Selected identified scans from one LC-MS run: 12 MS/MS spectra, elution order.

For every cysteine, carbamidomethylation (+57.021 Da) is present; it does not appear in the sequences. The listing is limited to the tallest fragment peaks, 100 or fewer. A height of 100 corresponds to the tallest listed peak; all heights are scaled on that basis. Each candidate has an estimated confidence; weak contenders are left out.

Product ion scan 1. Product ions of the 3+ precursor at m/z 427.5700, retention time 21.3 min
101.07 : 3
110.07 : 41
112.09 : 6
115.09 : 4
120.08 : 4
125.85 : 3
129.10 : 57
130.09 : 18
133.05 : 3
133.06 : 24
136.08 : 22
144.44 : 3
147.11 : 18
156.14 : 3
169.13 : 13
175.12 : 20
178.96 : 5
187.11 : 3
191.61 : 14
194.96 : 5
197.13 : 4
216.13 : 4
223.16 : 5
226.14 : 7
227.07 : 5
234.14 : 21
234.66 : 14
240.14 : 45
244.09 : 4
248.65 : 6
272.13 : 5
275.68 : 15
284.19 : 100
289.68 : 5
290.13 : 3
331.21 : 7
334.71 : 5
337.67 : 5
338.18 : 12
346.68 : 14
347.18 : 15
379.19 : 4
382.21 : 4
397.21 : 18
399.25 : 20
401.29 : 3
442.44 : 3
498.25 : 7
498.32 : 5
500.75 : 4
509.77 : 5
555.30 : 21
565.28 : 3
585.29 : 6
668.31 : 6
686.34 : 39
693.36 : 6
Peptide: RKNPVTSTYSK
Probability correct: 0.99
Modifications: none | Backbone bonds with an ion: 7 of 10 | Order taken from the database: R1-N3, S7-T8
Fragment matches:
y1: 147.11
y2: 234.14
y3: 397.21
y5: 585.29
y6: 686.34
b3: 399.25
b4^2+: 248.65
y1-H2O: 129.10
y1-NH3: 130.09
y2-H2O: 216.13
y3-H2O: 379.19
b3-NH3: 382.21
b3-NH3^2+: 191.61
b4-NH3^2+: 240.14
b5-NH3^2+: 289.68
imm R-NH3: 112.09
imm Y: 136.08

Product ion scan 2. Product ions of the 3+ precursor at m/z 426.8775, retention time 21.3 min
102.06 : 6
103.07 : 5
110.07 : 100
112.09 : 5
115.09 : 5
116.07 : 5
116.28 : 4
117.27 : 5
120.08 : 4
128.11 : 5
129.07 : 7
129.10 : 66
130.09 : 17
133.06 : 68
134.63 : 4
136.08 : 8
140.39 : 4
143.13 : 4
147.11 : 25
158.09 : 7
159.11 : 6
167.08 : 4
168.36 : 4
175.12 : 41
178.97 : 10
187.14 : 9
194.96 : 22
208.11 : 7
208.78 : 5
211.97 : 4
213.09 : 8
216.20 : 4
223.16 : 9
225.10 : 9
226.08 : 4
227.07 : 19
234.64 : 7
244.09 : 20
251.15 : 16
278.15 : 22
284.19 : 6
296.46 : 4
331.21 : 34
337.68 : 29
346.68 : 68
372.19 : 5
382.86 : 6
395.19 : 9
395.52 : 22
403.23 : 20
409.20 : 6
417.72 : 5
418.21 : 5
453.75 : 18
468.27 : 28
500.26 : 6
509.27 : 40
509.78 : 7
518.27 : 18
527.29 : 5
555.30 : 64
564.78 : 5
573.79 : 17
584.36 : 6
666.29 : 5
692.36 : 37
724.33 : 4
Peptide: DQETLHSHGVR
Probability correct: 0.99
Modifications: none | Backbone bonds with an ion: 8 of 10 | Order taken from the database: D1-Q2, G9-V10
Fragment matches:
y1: 175.12
y3: 331.21
y4: 468.27
y4^2+: 234.64
y5: 555.30
y5^2+: 278.15
y6: 692.36
y6^2+: 346.68
y7^2+: 403.23
y8^2+: 453.75
y9^2+: 518.27
b2: 244.09
b6: 724.33
y1-NH3: 158.09
y6-H2O^2+: 337.68
y9-H2O^2+: 509.27
y10-NH3^2+: 573.79
b2-H2O: 226.08
b2-NH3: 227.07
internal LH-CO: 223.16
internal HS: 225.10
internal LH: 251.15
imm E: 102.06
imm H: 110.07
imm R-NH3: 112.09

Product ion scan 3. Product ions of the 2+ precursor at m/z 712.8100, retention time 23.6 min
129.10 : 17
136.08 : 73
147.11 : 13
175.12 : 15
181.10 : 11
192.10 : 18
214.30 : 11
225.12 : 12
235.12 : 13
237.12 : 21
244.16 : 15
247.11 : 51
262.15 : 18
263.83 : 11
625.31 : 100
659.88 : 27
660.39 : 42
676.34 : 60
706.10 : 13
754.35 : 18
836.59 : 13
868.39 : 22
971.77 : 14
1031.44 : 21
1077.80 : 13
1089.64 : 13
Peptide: YTEYNEPHESR
Probability correct: 0.99
Modifications: none | Backbone bonds with an ion: 6 of 10 | Order taken from the database: Y1-E3, P7-E9
Fragment matches:
y1: 175.12
y2: 262.15
y5: 625.31
y6: 754.35
y7: 868.39
y8: 1031.44
b2-H2O: 247.11
a2: 237.12
internal PH: 235.12
imm Y: 136.08

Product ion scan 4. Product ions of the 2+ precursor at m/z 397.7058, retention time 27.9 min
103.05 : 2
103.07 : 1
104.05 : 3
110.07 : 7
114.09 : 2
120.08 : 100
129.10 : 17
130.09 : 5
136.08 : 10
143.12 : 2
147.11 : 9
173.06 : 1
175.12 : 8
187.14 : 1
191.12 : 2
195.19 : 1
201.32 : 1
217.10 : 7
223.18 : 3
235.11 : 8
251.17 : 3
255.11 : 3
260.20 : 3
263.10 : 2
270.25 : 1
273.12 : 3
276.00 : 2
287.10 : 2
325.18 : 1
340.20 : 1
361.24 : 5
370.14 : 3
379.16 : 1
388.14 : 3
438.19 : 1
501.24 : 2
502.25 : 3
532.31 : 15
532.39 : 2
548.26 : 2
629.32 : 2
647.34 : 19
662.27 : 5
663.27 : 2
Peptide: FDGNTLK
Probability correct: 0.99
Modifications: none | Backbone bonds with an ion: 5 of 6 | Order taken from the database: G3-N4
Fragment matches:
y1: 147.11
y2: 260.20
y3: 361.24
y5: 532.31
y6: 647.34
b2: 263.10
y1-H2O: 129.10
y1-NH3: 130.09
y6-H2O: 629.32
a2: 235.11
internal DG: 173.06
internal GNT-H2O: 255.11
internal GNT: 273.12
internal DGN: 287.10
internal DGNT: 388.14
imm F: 120.08

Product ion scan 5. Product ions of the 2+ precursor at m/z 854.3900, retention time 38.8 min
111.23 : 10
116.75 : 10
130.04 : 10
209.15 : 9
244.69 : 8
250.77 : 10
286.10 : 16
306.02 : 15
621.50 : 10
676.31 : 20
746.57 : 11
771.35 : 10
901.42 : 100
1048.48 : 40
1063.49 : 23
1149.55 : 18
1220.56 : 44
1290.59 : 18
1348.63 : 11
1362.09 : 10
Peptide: GSSGAQATFPQGPSMER
Probability correct: 0.90
Modifications: none | Backbone bonds with an ion: 6 of 16 | Order taken from the database: G1-A5, P10-Q11, G12-R17
Fragment matches:
y6: 676.31
y8: 901.42
y9: 1048.48
y10: 1149.55
y11: 1220.56
y12: 1348.63

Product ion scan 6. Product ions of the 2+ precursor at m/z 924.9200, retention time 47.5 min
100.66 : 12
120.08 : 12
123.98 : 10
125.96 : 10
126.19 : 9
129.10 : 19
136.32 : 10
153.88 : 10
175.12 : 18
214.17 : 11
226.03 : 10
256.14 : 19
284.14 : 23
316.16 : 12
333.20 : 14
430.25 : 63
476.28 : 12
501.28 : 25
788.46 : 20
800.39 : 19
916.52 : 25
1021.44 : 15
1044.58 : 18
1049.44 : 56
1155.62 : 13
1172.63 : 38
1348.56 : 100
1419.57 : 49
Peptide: TMDDMGREIPSDAPWK
Probability correct: 0.90
Modifications: none | Backbone bonds with an ion: 4 of 15 | Order taken from the database: T1-I9, P10-D12, W15-K16
Fragment matches:
y2: 333.20
y3: 430.25
y4: 501.28
y7: 800.39
b9: 1049.44
b12: 1348.56
b13: 1419.57
y1-H2O: 129.10
y2-NH3: 316.16
a9: 1021.44
internal PW-CO: 256.14
internal PW: 284.14
Probably co-isolated: VFSDEVQQQAQLSTIR, charge 2, m/z 924.98; its peaks: y1 175.12, y4 476.28, y7 788.46, y8 916.52, y9 1044.58, y10 1172.63

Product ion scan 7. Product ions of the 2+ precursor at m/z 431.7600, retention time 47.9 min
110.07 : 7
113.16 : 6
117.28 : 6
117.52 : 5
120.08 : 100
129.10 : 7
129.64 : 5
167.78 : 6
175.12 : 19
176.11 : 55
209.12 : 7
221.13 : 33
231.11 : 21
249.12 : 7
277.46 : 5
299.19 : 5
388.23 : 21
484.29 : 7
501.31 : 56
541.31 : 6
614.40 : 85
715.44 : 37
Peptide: FTILNVR
Probability correct: 0.99
Modifications: none | Backbone bonds with an ion: 5 of 6 | Order taken from the database: N5-V6
Fragment matches:
y1: 175.12
y3: 388.23
y4: 501.31
y5: 614.40
y6: 715.44
b2: 249.12
y4-NH3: 484.29
y5-NH3^2+: 299.19
b2-H2O: 231.11
a2: 221.13
imm F: 120.08

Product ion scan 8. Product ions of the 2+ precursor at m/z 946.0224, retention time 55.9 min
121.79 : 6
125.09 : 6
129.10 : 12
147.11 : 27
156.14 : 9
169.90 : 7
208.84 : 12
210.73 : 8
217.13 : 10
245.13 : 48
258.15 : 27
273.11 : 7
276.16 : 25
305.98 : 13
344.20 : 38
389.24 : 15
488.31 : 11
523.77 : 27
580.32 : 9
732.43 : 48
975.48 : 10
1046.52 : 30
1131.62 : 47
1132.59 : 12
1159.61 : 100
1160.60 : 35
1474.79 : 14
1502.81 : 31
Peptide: FSARPSSIEAIPFVIEK
Probability correct: 0.90
Modifications: none | Backbone bonds with an ion: 6 of 16 | Order taken from the database: F1-A10, P12-F13
Fragment matches:
y1: 147.11
y2: 276.16
y3: 389.24
y4: 488.31
y6: 732.43
b10: 1046.52
b10^2+: 523.77
b11: 1159.61
b11^2+: 580.32
b14: 1502.81
y1-H2O: 129.10
y2-H2O: 258.15
a11: 1131.62
internal PF-CO: 217.13
internal PF: 245.13
internal PFV: 344.20

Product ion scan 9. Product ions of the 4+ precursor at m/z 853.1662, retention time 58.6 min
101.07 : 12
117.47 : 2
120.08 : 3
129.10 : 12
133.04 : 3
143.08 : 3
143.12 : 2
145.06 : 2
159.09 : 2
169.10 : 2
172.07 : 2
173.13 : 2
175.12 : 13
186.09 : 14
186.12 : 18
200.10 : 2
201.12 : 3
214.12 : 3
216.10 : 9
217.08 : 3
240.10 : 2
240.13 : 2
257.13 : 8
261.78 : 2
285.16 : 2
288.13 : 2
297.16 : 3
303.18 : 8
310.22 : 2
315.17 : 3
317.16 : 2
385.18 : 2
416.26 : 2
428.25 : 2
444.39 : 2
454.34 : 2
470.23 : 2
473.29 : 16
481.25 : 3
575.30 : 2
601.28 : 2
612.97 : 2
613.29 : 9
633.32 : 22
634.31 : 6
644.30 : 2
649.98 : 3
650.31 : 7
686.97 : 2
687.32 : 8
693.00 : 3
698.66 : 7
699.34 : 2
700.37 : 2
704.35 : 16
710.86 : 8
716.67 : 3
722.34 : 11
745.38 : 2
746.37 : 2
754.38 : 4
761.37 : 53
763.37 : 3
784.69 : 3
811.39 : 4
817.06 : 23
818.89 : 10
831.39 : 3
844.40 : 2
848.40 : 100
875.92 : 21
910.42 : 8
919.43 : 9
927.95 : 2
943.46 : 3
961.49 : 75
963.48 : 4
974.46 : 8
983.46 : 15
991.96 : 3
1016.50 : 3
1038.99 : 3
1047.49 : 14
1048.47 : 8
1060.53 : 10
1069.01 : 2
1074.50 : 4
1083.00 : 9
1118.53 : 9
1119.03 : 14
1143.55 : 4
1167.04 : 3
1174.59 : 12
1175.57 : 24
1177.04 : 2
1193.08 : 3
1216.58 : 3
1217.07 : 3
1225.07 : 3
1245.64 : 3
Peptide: GKELM(+15.99)WNFRELSENSQQAANVLSGACGLQR
Probability correct: 0.99
Modifications: oxidation on M5 | Backbone bonds with an ion: 22 of 29 | Order taken from the database: G1-K2, M5-W6, N7-L11, S23-G24
Fragment matches:
y1: 175.12
y2: 303.18
y3: 416.26
y4: 473.29
y5: 633.32
y5^2+: 317.16
y6: 704.35
y8: 848.40
y9: 961.49
y9^2+: 481.25
y11: 1174.59
y12: 1245.64
b2: 186.12
b3: 315.17
b4: 428.25
b6: 761.37
b11^2+: 710.86
b12^2+: 754.38
b13^2+: 818.89
b14^2+: 875.92
b15^2+: 919.43
b15^3+: 613.29
b16^2+: 983.46
b17^2+: 1047.49
b17^3+: 698.66
b18^2+: 1083.00
b18^3+: 722.34
b19^2+: 1118.53
b20^2+: 1175.57
b21^2+: 1225.07
b21^3+: 817.06
y6-NH3: 687.32
y8-NH3: 831.39
b2-NH3: 169.10
b3-H2O: 297.16
b12-H2O^2+: 745.38
b15-H2O^2+: 910.42
b16-H2O^2+: 974.46
b17-NH3^2+: 1038.99
b18-NH3^2+: 1074.50
b20-NH3^2+: 1167.04
b21-NH3^2+: 1216.58
internal AA: 143.08
internal SG: 145.06
internal LS-CO: 173.13
internal AN: 186.09
internal QA: 200.10
internal LS: 201.12
internal NV: 214.12
internal SQ: 216.10
internal SE: 217.08
internal QQ: 257.13
internal ANV: 285.16
internal QAAN: 385.18
imm Q: 101.07
imm F: 120.08
imm C(cam): 133.04
imm W: 159.09
b19^2+ iso1: 1119.03

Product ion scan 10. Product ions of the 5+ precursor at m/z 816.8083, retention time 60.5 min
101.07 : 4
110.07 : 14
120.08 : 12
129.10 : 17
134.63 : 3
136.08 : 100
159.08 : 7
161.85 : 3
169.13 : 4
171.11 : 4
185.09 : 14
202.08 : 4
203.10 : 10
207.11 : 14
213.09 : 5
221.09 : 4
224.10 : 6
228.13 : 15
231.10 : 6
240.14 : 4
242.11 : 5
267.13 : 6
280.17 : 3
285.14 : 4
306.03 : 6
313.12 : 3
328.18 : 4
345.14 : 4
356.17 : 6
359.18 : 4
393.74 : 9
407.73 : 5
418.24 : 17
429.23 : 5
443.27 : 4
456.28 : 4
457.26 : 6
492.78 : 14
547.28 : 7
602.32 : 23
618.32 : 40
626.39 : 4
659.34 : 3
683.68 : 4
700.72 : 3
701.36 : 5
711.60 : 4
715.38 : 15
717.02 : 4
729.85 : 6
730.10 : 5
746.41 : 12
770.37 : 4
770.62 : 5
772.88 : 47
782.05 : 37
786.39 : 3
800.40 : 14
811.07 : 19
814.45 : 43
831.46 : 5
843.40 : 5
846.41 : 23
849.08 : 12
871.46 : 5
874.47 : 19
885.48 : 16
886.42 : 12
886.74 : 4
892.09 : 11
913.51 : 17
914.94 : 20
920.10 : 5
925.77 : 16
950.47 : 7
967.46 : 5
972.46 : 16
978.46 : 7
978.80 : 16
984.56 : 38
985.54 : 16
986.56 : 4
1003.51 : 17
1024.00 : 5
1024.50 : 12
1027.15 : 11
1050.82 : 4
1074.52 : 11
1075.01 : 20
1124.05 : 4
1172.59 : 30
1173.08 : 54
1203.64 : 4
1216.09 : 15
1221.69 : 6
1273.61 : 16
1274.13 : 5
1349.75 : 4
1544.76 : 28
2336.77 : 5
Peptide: INMKDLVVAYGTTENSPVTFAHFPEDTVEQKAESVGR
Probability correct: 0.99
Modifications: none | Backbone bonds with an ion: 26 of 36 | Order taken from the database: I1-N2, K4-L6, G11-T12, P24-D26, T27-V28, S34-R37
Fragment matches:
y4: 418.24
y5: 547.28
y6: 618.32
y7: 746.41
y8: 874.47
y9: 1003.51
y11: 1203.64
y11^2+: 602.32
y14: 1544.76
y14^2+: 772.88
y15^2+: 846.41
y16^2+: 914.94
y17^2+: 950.47
y18^2+: 1024.00
y19^2+: 1074.52
y20^2+: 1124.05
y21^2+: 1172.59
y21^3+: 782.05
y22^2+: 1216.09
y22^3+: 811.07
y23^3+: 849.08
y24^3+: 892.09
y25^3+: 925.77
y27^3+: 978.46
b2: 228.13
b3: 359.18
b6: 715.38
b7: 814.45
b7^2+: 407.73
b8: 913.51
b8^2+: 457.26
b9: 984.56
b9^2+: 492.78
y8-NH3^2+: 429.23
internal GT: 159.08
internal VA: 171.11
internal SP: 185.09
internal NS: 202.08
internal TT: 203.10
internal YG: 221.09
internal TE: 231.10
internal HF: 285.14
internal TEN: 345.14
internal FAH: 356.17
imm Q: 101.07
imm H: 110.07
imm F: 120.08
imm Y: 136.08
y27^3+ iso1: 978.80
y18^2+ iso1: 1024.50

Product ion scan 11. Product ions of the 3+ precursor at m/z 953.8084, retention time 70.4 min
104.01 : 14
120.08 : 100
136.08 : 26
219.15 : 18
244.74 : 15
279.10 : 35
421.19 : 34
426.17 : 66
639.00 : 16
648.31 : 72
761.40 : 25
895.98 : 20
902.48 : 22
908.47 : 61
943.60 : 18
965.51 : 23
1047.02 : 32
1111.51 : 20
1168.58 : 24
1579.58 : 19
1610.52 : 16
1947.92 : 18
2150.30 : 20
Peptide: YDFVLEYPRPVMPNMVFIGGINCK
Probability correct: 0.90
Modifications: only the fixed ones | Backbone bonds with an ion: 8 of 23 | Order taken from the database: Y1-D2, V4-E6, P8-V16, G19-I21, N22-K24
Fragment matches:
y3: 421.19
y6: 648.31
y7: 761.40
y8: 908.47
y17^2+: 965.51
y18^2+: 1047.02
b2: 279.10
b3: 426.17
imm F: 120.08
imm Y: 136.08

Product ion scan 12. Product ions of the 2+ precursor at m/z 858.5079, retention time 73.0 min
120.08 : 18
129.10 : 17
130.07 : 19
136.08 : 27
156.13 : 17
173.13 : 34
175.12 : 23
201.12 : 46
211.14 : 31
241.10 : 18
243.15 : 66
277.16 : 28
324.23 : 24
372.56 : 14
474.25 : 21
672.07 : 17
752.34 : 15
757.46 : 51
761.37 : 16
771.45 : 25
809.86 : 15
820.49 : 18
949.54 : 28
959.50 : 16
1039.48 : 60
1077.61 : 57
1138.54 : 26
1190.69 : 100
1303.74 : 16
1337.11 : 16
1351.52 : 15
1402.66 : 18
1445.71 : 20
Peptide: TTPLILQEVASFLKR
Probability correct: 0.90
Modifications: none | Backbone bonds with an ion: 6 of 14 | Order taken from the database: P3-I5, V9-K14
Fragment matches:
y1: 175.12
y7: 820.49
y8: 949.54
y9: 1077.61
y10: 1190.69
y13^2+: 757.46
b14^2+: 771.45
internal PLI: 324.23
imm F: 120.08

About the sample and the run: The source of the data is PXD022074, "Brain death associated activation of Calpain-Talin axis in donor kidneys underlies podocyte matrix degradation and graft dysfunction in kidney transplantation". Sample source (organism): Homo sapiens. Conditions of this sample: run type: fraction series; material: kidney cortex biopsy, pooled; fraction: gel slice 12. The proteins had been digested by trypsin. Instrument | Q Exactive HF.